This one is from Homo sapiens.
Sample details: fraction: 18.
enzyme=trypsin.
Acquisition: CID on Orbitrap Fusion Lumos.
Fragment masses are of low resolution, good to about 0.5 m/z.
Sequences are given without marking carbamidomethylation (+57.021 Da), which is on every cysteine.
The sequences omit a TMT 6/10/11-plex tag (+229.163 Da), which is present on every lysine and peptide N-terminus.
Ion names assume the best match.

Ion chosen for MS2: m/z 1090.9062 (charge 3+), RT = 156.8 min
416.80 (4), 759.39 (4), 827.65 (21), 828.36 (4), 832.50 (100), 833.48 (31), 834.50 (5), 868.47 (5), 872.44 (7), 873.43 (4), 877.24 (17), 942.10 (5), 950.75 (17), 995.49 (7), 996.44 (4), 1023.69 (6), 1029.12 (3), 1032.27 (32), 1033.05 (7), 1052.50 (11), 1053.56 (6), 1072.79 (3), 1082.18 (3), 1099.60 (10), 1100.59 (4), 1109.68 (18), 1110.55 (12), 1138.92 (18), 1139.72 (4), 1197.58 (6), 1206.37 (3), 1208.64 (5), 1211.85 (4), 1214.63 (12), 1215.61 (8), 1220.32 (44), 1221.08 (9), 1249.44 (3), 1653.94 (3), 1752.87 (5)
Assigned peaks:
y5 832.50
y5^2+ 416.80
y6 +Y 995.49
y7 +G 1052.50
y8 +G 1109.68
y9 +V 1208.64
y16^2+ 1029.12
b5 759.39
b6 +L 872.44
b8 +NL 1099.60
b9 +D 1214.63
b13 1653.94
b13^2+ 827.65
b14 +V 1752.87
b14^2+ 877.24
b15^2+ +F 950.75
b16^2+ +Y 1032.27
b19^2+ +VGG 1138.92
b20^2+ +Y 1220.32
b9-NH3 1197.58
b17-H2O^2+ 1072.79
y5 13C 833.48
b6 13C 873.43
y6 13C 996.44
y7 13C 1053.56
b8 13C 1100.59
y8 13C 1110.55
b9 13C 1215.61
Call: NSNTLLNLDPENVVFYVGGYPPDFK
Assignment confidence: 90%
PTMs: only the fixed ones
Chemical formula: C146[13C]8H230N32[15N]2O44
Bonds covered: 12 of 24
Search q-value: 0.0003
Source protein: Laminin subunit alpha-3 (LAMA3, Q16787)
Protein positions: 2524-2548
Taxon: Homo sapiens
Observed mass: 3269.697 Da
Residues the ladder does not order: N1-L5, N7-L8, P10-V13, P21-K25